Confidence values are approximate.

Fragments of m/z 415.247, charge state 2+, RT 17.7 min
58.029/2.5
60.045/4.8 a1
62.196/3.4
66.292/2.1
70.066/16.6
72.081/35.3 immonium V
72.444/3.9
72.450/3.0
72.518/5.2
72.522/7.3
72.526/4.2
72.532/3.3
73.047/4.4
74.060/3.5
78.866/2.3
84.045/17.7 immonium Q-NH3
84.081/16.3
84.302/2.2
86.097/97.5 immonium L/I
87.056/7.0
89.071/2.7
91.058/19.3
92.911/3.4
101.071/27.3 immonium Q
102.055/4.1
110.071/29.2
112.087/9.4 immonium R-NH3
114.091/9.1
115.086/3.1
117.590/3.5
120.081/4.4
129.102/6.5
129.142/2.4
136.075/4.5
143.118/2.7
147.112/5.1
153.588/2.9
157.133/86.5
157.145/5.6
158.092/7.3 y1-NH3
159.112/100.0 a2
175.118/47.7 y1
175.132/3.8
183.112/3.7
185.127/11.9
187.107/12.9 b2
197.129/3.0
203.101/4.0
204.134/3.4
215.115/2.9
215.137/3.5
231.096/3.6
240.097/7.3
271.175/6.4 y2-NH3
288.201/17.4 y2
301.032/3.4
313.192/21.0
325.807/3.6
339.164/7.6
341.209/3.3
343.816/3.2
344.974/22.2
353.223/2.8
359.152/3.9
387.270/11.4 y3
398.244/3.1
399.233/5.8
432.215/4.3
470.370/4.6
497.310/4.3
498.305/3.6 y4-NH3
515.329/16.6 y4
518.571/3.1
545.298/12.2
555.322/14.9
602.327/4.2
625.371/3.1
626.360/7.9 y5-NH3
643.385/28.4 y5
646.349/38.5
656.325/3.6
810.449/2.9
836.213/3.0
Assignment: SVQQVLR, 99%
Formula: C35H64N12O11
Calculated mass: 828.4818 Da
Share of listed intensity explained: 47%
Bonds covered: 5 of 6
Protein's organism: Nitrospira moscoviensis
Precursor neutral mass: 828.479 Da

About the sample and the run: The origin of the sample is Nitrospira moscoviensis. Proteins were proteolysed with trypsin. Tandem mass spectra were obtained on Q Exactive.